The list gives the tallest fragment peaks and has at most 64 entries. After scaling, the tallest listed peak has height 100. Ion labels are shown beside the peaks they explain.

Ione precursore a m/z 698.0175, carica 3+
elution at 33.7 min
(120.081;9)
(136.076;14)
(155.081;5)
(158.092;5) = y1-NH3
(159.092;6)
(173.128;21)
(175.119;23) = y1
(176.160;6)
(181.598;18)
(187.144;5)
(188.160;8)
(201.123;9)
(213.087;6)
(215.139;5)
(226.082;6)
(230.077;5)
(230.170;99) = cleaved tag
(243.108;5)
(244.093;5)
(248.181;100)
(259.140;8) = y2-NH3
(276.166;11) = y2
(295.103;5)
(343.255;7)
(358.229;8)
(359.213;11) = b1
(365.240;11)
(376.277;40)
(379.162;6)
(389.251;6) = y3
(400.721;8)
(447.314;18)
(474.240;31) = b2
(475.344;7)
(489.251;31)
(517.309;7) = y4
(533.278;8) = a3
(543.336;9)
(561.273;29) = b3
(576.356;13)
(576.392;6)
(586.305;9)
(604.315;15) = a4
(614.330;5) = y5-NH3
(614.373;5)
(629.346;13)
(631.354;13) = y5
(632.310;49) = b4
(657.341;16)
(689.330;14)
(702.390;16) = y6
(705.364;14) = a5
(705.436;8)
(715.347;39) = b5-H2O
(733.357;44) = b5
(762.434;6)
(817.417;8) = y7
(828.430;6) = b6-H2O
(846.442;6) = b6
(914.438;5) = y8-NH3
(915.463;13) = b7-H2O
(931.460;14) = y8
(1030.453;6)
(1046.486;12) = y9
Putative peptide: [+229.1629]-EDSATISLDNDANQITR
How sure: 0.99
Other contenders: none close
Modifications: a TMT 6/10/11-plex tag on the N-terminus; Molecular formula: C82[13C]4H143N24[15N]O35; Calculated monoisotopic mass: 2091.0283 Da; Precursor error: +1.1 ppm; Cleavages seen: 15 of 16; Protein: Similar to CG31653-PA, isoform CRA_a (Bltp3b, A6IFS5)

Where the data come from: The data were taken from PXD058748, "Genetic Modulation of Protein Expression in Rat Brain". Organism of origin: Rattus norvegicus. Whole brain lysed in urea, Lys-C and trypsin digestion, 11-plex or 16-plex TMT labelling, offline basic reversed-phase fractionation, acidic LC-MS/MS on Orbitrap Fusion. Conditions of this sample: material: whole brain. Peptides were generated by digestion with trypsin. Data were collected with HCD fragmentation on Orbitrap Fusion.